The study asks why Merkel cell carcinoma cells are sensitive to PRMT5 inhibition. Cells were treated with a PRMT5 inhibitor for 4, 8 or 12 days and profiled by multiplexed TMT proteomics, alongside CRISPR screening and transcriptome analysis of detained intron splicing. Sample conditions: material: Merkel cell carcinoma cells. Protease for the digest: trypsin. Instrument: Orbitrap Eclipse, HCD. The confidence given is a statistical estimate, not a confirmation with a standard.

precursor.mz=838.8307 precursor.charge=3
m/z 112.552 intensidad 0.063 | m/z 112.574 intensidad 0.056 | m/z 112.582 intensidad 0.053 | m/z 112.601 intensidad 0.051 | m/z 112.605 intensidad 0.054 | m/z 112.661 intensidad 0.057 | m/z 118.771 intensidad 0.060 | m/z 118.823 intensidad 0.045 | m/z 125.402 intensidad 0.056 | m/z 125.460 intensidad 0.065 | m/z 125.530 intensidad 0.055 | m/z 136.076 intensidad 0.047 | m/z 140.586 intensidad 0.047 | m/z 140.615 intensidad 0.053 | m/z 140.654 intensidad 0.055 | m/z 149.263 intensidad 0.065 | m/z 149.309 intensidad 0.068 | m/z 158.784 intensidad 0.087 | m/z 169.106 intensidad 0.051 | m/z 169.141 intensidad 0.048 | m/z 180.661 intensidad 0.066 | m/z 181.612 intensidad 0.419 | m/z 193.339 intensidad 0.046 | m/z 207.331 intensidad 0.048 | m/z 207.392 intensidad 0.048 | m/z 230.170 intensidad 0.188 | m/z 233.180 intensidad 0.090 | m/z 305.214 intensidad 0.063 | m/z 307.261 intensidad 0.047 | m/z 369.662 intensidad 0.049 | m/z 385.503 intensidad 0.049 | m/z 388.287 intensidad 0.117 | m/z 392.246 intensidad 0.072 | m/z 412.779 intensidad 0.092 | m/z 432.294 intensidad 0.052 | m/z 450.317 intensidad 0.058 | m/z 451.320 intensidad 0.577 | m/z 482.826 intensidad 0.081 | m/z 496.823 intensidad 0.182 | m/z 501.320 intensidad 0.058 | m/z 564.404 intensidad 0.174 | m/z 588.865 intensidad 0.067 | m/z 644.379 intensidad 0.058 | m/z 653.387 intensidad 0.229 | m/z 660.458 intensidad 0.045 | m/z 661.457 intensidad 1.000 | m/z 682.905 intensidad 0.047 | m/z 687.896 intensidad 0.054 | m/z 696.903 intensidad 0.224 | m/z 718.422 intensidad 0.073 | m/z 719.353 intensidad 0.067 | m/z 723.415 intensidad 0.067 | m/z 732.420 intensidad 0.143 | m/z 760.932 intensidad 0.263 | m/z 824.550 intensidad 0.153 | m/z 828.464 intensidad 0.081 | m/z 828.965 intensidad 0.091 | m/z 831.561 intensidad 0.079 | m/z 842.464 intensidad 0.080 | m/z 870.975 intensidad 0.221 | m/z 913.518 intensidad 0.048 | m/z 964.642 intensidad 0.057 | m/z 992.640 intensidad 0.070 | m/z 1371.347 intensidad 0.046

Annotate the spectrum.
- y_1, 451.320
- y_2, 564.404
- y_3, 661.457
- y_5, 831.561
- b_1, 392.246
- b_2, 824.550
- b_2++, 412.779
- b_4, 992.640
- b_4++, 496.823
- b_6++, 588.865
- b_7++, 653.387
- b_8++, 696.903
- b_9++, 732.420
- b_10++, 760.932
- b_11++, 842.464
- b_12++, 870.975
- b_7-H2O++, 644.379
- b_8-H2O++, 687.896
- b_9-H2O++, 723.415
- a_4, 964.642
- Imm-Y, 136.076
- whole tag, 305.214

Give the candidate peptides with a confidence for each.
{"(tmtpro)-SK(tmtpro)PAPSESAGYGIPLK(tmtpro)": "99%"}

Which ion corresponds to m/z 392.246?
The ion b_1 gives the peak at m/z 392.246; it corresponds to the first residue (S), charge 1+.

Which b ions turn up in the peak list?
b1, b2, b4, b6, b7, b8, b9, b10, b11 and b12.

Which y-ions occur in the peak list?
y1, y2, y3 and y5.

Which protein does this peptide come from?
Receptor expression-enhancing protein 3 (REEP3, Q6NUK4), residues 180 to 195.